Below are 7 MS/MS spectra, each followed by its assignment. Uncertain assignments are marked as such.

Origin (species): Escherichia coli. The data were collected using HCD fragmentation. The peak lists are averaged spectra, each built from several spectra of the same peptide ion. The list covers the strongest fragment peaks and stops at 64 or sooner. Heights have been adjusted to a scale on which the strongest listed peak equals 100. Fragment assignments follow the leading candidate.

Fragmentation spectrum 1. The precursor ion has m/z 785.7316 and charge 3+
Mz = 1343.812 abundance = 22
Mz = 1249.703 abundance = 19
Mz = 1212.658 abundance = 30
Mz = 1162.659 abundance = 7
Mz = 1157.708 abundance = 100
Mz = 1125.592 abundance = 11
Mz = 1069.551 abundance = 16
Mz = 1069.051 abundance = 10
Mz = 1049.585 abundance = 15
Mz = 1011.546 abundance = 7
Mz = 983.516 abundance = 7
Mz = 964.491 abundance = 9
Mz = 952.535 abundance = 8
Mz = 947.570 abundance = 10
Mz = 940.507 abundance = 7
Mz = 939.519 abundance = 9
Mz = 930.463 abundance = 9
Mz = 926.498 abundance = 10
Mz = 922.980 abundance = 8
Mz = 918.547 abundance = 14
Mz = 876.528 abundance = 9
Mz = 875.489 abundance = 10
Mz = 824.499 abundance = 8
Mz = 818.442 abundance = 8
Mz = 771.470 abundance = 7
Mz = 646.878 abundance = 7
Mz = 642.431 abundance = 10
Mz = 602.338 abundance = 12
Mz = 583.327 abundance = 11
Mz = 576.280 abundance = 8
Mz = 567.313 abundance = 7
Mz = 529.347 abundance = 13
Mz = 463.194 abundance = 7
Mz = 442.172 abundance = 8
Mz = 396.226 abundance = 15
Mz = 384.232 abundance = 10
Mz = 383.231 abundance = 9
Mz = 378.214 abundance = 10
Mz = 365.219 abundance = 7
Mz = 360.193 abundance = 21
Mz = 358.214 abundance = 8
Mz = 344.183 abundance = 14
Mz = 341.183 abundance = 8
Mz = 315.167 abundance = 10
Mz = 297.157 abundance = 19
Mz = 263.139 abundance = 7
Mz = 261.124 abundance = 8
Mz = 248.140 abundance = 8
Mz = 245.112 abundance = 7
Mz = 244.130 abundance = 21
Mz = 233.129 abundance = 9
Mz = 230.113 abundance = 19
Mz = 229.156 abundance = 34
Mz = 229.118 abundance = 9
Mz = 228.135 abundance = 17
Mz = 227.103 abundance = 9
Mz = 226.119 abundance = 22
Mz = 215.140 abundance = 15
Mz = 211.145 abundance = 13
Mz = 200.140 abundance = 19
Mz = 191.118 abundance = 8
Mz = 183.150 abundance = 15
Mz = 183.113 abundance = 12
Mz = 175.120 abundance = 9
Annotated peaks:
mz,ion
175.120,y_1 +R
529.347,y_5
642.431,y_6 +L
771.470,y_7 +E
918.547,y_8 +F
1049.585,y_9 +M
1162.659,y_10 +L
1249.703,y_11 +S
983.516,y_17²⁺
248.140,a_2
Ranking:
* QFNSITDYHSLMFELGIIAR [probable]
PTMs: none
Order not shown by the fragments: Q1-N3, S4-H9, G16-A19

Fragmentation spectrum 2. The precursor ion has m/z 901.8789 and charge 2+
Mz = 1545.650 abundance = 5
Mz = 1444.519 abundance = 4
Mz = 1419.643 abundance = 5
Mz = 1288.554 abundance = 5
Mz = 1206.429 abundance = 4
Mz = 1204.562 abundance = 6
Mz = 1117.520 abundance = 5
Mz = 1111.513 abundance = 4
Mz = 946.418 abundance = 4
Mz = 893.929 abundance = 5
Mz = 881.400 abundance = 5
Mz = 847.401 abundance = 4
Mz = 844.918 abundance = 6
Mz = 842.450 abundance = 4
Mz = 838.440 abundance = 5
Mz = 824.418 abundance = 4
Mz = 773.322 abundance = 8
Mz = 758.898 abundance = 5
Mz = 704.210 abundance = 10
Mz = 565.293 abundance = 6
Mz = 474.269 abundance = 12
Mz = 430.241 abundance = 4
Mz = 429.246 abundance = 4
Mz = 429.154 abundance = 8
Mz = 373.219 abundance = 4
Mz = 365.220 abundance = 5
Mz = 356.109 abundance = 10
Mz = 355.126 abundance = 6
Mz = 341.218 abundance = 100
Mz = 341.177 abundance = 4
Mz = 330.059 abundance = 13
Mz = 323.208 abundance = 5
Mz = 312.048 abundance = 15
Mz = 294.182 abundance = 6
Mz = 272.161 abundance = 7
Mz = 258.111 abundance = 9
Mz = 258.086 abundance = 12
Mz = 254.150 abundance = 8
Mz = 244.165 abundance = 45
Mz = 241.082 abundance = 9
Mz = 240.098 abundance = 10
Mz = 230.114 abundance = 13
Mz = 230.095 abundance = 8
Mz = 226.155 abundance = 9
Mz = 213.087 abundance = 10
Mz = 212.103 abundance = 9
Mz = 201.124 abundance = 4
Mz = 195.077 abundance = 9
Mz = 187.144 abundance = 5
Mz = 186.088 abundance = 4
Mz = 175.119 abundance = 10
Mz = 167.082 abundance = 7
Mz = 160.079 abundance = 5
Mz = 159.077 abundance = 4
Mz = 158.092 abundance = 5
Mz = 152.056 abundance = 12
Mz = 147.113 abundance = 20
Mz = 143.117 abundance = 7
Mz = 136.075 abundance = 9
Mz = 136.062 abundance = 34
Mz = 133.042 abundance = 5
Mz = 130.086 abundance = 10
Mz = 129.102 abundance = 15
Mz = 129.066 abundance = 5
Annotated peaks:
mz,ion
147.113,y_1 +K
244.165,y_2 +P
341.218,y_3 +P
842.450,y_7
1117.520,y_9 +C[+57.0215]D
1288.554,y_11 +GN
1545.650,y_13 +PC[+57.0215]
773.322,y_13²⁺
258.111,b_2 +QE
129.102,y_1-H2O
130.086,y_1-NH3
226.155,y_2-H2O
323.208,y_3-H2O
824.418,y_7-H2O
240.098,b_2-H2O
241.082,b_2-NH3
1444.519,b_12-H2O
230.114,a_2
213.087,int DP
230.095,int PC[+57.0215]-CO
258.086,int PC[+57.0215]
429.154,int PC[+57.0215]GN
704.210,int PC[+57.0215]GNC[+57.0215]D
133.042,immonium C(cam)
Ranking:
* QEPC[+57.0215]GNC[+57.0215]DIC[+57.0215]LDPPK [confident]
PTMs: carbamidomethylation on C4, carbamidomethylation on C7 and carbamidomethylation on C10
Order not shown by the fragments: Q1-E2, P3-C4, G5-N6, C7-D8, I9-D12

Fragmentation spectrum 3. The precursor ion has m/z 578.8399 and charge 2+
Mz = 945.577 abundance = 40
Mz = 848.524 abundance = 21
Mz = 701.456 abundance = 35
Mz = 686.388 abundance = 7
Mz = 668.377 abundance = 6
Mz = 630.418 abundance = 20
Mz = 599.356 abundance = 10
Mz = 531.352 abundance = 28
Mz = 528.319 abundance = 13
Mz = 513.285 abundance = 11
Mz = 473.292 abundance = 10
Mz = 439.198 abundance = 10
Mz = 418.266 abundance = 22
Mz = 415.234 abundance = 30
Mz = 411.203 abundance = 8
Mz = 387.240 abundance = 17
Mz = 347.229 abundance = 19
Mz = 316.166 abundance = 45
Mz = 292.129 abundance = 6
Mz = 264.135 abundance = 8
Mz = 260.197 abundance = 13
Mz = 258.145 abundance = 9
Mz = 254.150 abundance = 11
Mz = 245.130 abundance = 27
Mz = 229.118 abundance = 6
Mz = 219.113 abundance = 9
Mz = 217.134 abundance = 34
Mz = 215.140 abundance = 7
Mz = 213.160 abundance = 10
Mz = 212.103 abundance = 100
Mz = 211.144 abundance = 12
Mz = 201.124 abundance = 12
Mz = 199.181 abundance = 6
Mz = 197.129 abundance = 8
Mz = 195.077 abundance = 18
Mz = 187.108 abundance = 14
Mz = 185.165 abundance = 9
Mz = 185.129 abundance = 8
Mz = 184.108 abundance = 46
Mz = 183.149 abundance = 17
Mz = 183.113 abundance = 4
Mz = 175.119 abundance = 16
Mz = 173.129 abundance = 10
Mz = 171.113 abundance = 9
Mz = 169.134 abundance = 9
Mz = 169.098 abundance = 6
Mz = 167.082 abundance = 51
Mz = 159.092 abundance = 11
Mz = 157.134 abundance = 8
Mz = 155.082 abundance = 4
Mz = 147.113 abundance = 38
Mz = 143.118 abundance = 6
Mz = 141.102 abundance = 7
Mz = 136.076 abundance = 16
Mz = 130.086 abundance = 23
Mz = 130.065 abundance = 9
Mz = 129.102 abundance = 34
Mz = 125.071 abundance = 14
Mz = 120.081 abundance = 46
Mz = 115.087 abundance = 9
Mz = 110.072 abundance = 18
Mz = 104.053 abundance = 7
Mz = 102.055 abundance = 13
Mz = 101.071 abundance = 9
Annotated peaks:
mz,ion
147.113,y_1 +K
260.197,y_2 +L
347.229,y_3 +S
418.266,y_4 +A
531.352,y_5 +L
630.418,y_6 +V
701.456,y_7 +A
848.524,y_8 +F
945.577,y_9 +P
473.292,y_9²⁺
212.103,b_2 +PN
129.102,y_1-H2O
130.086,y_1-NH3
195.077,b_2-NH3
292.129,b_3-NH3
439.198,b_4-NH3
184.108,a_2
143.118,int AV-CO
157.134,int LA-CO
171.113,int AV
173.129,int SL-CO
183.113,int SL-H2O
185.129,int LA
185.165,int VL-CO
201.124,int SL
213.160,int VL
217.134,int PF-CO
219.113,int FA
245.130,int PF
316.166,int PFA
415.234,int PFAV
528.319,int PFAVL
599.356,int PFAVLA
120.081,immonium F
Ranking:
* PNPFAVLASLK [confident]
PTMs: none
Order not shown by the fragments: P1-N2

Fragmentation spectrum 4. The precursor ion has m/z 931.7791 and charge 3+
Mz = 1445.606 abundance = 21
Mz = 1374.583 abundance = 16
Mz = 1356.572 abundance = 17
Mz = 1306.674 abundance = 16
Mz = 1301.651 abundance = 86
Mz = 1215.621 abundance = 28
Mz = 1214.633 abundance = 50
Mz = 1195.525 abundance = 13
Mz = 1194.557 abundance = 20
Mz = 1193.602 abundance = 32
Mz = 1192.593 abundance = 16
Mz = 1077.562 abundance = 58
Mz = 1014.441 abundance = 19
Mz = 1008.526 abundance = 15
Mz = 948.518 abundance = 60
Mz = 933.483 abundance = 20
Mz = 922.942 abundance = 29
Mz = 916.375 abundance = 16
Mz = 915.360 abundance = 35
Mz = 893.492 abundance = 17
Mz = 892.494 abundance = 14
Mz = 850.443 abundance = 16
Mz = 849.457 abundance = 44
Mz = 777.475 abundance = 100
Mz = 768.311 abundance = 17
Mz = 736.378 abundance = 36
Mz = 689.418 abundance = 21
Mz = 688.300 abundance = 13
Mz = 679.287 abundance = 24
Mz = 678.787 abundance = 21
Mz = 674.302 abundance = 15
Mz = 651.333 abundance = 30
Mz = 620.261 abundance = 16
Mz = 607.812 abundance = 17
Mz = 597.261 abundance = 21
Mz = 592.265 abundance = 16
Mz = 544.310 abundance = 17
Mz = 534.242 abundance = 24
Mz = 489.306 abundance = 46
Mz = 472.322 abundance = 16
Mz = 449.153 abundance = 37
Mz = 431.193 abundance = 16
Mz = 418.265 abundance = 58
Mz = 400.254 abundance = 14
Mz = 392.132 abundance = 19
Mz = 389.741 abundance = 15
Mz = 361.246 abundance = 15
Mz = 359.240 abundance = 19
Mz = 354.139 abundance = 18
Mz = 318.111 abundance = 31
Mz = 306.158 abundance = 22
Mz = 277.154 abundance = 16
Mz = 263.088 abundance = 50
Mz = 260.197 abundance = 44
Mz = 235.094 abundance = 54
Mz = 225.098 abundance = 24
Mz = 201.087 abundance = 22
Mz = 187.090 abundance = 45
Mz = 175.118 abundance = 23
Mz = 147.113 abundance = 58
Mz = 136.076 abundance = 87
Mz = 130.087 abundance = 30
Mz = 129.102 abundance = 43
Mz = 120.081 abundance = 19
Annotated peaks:
mz,ion
175.118,y_1 +R
359.240,y_3 +AL
472.322,y_4 +I
777.475,y_7 +PAH
892.494,y_8 +D
1193.602,y_11 +N[+0.9840]AD
1306.674,y_12 +L
849.457,y_15²⁺ +N[+0.9840]YL
736.378,b_6
1374.583,b_12
620.261,b_5-NH3
597.261,b_11-H2O²⁺
1356.572,b_12-H2O
678.787,b_12-H2O²⁺
679.287,b_12-NH3²⁺
306.158,int PAH
136.076,immonium Y
Ranking:
* QGQWHVSDASN[+0.9840]YLLN[+0.9840]ADDPAHIALR [probable]
PTMs: deamidation on N11 and deamidation on N15
Order not shown by the fragments: Q1-V6, S7-S10, N11-Y12, N15-D17, P19-H21, A23-L24

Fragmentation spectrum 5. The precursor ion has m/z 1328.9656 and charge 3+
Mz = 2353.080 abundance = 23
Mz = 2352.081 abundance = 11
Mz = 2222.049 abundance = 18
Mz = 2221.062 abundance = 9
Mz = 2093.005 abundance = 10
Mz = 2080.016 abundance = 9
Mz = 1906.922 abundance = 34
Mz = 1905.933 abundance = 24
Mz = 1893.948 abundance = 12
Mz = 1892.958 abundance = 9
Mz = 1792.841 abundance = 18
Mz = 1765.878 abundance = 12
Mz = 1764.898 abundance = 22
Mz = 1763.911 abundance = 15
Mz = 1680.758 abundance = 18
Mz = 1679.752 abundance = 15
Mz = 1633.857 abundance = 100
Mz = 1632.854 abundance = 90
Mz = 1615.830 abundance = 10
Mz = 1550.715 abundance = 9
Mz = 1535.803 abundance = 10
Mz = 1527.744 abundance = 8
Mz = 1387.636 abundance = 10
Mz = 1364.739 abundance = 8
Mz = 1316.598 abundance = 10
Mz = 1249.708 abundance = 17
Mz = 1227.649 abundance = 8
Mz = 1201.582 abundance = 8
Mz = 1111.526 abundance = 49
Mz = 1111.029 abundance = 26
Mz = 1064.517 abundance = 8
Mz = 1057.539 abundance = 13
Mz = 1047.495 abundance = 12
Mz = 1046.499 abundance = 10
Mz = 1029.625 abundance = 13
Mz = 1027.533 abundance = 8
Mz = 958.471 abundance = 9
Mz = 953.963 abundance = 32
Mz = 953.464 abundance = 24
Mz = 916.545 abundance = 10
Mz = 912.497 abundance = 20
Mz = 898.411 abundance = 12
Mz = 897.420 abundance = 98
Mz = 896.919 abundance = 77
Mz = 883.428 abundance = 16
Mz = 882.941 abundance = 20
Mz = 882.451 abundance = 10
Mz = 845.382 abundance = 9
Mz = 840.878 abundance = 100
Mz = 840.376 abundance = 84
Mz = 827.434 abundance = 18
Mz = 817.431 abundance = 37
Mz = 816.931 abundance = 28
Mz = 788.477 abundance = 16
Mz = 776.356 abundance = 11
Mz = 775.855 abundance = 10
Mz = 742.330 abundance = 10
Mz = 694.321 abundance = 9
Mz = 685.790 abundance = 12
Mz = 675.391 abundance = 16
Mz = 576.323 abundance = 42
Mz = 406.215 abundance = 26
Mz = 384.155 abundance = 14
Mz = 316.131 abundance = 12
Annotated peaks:
mz,ion
406.215,y_3 +MQK
576.323,y_5 +GI
675.391,y_6 +V
788.477,y_7 +L
916.545,y_8 +Q
1029.625,y_9 +L
1249.708,y_11 +GY
1364.739,y_12 +D
1633.857,y_15 +PGN[+0.9840]
817.431,y_15²⁺
1764.898,y_16 +M
882.941,y_16²⁺
1893.948,y_17 +E
2080.016,y_18 +W
1064.517,b_9
1201.582,b_10 +H
1316.598,b_11 +D
1387.636,b_12 +A
694.321,b_12²⁺
1550.715,b_13 +Y
775.855,b_13²⁺
1679.752,b_14 +E
840.376,b_14²⁺
1792.841,b_15 +L
896.919,b_15²⁺
1905.933,b_16 +L
953.464,b_16²⁺
1046.499,b_17²⁺ +W
2221.062,b_18 +E
1111.029,b_18²⁺
2352.081,b_19 +M
1615.830,y_15-H2O
1047.495,b_9-NH3
316.131,int WE
776.356,b_13²⁺ iso1
840.878,b_14²⁺ iso1
883.428,y_16²⁺ iso1
897.420,b_15²⁺ iso1
953.963,b_16²⁺ iso1
1111.526,b_18²⁺ iso1
1680.758,b_14 iso1
1765.878,y_16 iso1
1906.922,b_16 iso1
2222.049,b_18 iso1
2353.080,b_19 iso1
Ranking:
* Q[-17.0265]VVPDYEHLHDAYELLWEMPGN[+0.9840]DGYLQLVGIMQK [confident]
PTMs: cyclisation to pyroglutamate on Q1 and deamidation on N22
Order not shown by the fragments: Q1-L9, P20-N22, G24-Y25, G30-I31, M32-K34

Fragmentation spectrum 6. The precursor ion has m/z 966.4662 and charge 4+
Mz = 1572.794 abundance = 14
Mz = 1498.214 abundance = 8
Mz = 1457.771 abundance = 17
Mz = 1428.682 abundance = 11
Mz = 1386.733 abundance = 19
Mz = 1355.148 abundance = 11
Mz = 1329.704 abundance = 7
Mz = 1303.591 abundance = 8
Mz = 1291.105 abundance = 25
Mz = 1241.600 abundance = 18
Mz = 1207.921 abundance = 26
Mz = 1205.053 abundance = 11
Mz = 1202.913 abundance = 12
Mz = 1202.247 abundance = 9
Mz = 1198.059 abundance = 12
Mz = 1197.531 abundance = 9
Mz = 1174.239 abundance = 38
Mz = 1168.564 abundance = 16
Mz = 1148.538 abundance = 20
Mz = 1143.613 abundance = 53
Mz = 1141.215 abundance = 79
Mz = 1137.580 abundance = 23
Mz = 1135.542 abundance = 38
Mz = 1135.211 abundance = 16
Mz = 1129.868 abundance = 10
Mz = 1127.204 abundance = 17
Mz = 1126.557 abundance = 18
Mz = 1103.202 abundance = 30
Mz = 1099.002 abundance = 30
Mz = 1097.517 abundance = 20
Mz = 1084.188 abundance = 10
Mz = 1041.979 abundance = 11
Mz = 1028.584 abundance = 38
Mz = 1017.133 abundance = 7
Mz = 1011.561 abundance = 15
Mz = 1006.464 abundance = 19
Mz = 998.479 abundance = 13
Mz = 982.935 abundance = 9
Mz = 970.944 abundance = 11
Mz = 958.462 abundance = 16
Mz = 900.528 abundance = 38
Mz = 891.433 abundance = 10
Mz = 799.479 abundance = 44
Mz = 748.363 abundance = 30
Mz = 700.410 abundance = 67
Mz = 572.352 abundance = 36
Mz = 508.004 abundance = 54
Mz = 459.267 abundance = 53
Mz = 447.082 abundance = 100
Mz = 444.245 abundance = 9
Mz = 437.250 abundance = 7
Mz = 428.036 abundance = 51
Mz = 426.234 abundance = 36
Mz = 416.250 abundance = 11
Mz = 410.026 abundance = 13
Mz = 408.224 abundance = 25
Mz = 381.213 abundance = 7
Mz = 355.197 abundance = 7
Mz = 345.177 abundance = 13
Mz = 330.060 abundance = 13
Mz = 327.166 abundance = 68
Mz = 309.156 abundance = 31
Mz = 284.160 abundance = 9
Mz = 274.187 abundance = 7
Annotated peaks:
mz,ion
274.187,y_2 +VR
459.267,y_4 +GQ
572.352,y_5 +L
700.410,y_6 +Q
799.479,y_7 +V
900.528,y_8 +T
1028.584,y_9 +Q
1143.613,y_10 +D
1329.704,y_12 +SV
1386.733,y_13 +G
1457.771,y_14 +A
1572.794,y_15 +D
1135.542,b_33³⁺
1011.561,y_9-NH3
381.213,b_4-H2O
Ranking:
* PTTVN[+0.9840]GGT[+79.9663]VHFKGEVVNAAC[+57.0215]AVDAGSVDQTVQLGQVR [possible]
* PTT[+79.9663]VNGGTVHFKGEVVN[+0.9840]AAC[+57.0215]AVDAGSVDQTVQLGQVR [unlikely]
* PT[+79.9663]TVNGGTVHFKGEVVN[+0.9840]AAC[+57.0215]AVDAGSVDQTVQLGQVR [unlikely]
* PTTVNGGT[+79.9663]VHFKGEVVN[+0.9840]AAC[+57.0215]AVDAGSVDQTVQLGQVR [unlikely]

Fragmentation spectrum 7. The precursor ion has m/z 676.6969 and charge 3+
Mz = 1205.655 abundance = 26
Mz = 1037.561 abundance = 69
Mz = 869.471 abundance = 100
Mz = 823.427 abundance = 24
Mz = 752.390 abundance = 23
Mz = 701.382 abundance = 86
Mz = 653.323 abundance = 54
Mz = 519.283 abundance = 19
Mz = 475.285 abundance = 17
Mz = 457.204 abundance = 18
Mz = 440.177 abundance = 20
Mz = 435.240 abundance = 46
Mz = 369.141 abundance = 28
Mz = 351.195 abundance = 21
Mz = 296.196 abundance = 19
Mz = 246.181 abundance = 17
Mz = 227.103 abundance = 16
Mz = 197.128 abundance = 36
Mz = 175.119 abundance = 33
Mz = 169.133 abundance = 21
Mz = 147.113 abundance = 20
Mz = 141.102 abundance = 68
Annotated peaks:
mz,ion
147.113,y_1 +K
475.285,y_4 +VQT
701.382,y_6 +PE
351.195,y_6²⁺
869.471,y_8 +PA
435.240,y_8²⁺
1037.561,y_10 +PA
519.283,y_10²⁺
1205.655,y_12 +PA
457.204,b_5
653.323,b_7 +PV
752.390,b_8 +V
823.427,b_9 +A
369.141,b_4-NH3
440.177,b_5-NH3
169.133,int PV-CO
197.128,int PV
227.103,int PE
296.196,int PVV
Ranking:
* QGEAAPVVAPAPAPAPEVQTK [probable]
PTMs: none
Order not shown by the fragments: Q1-A5, P6-V7, P10-A11, P12-A13, P14-A15, P16-E17, V18-T20